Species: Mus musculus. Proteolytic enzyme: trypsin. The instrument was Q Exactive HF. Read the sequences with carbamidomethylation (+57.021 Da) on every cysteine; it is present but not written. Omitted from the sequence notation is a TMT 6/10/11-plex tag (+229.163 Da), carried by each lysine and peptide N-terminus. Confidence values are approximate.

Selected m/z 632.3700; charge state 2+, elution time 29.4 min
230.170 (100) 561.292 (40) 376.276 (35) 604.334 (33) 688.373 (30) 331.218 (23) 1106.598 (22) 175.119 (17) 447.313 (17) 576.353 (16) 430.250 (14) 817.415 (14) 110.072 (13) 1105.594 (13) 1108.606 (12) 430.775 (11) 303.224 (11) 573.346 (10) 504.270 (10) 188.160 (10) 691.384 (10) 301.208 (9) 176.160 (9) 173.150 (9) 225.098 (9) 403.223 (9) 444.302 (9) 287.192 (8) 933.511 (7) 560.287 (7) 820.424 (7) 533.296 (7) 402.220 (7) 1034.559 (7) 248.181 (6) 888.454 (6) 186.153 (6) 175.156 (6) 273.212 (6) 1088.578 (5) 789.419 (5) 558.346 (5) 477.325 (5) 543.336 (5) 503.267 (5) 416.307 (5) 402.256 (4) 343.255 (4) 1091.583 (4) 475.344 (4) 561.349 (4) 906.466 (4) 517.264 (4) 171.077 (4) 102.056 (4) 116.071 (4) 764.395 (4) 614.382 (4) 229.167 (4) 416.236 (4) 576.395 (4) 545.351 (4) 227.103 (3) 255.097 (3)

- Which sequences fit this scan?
  TLEDEAK
Match probability: 90%

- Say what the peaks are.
  102.056 (Imm-E) | 230.170 (whole tag) | 303.224 (a1) | 331.218 (b1) | 376.276 (y1) | 416.307 (a2) | 444.302 (b2) | 447.313 (y2) | 545.351 (a3) | 558.346 (y3-H2O) | 573.346 (b3) | 576.353 (y3) | 688.373 (b4) | 691.384 (y4) | 789.419 (a5) | 817.415 (b5) | 820.424 (y5) | 888.454 (b6) | 933.511 (y6)